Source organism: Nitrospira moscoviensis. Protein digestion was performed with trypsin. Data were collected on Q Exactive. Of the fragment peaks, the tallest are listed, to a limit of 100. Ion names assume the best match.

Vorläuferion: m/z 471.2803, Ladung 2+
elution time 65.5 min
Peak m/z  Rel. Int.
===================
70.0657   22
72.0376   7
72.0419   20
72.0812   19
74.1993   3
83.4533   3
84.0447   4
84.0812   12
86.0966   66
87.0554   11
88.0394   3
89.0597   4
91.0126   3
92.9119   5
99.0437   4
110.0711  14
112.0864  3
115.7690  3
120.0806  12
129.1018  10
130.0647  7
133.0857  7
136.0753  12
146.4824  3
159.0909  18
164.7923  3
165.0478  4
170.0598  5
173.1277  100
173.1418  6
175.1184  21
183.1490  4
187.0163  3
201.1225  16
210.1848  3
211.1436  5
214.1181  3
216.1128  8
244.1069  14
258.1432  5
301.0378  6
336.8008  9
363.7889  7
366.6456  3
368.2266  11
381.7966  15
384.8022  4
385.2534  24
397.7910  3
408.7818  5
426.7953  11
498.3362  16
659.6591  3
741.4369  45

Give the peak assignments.
y1 +R = 175.1184; y3 +PL = 385.2534; y4 +I = 498.3362; y6 +GW = 741.4369; b2 +SL = 201.1225; b3 +G = 258.1432; y3-NH3 = 368.2266; a2 = 173.1277; int. IP-CO = 183.1490; int. IP = 211.1436; int. GW-CO = 216.1128; int. GW = 244.1069; imm P = 70.0657; imm L/I = 86.0966; imm R-NH3 = 112.0864; imm W = 159.0909

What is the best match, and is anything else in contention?
SLGWIPLR
Match confidence: 99%

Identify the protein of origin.
Putative Acyltransferase (NITMOv2_0358, A0A0K2G7E9), residues 78 to 85.

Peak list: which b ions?
b2 and b3.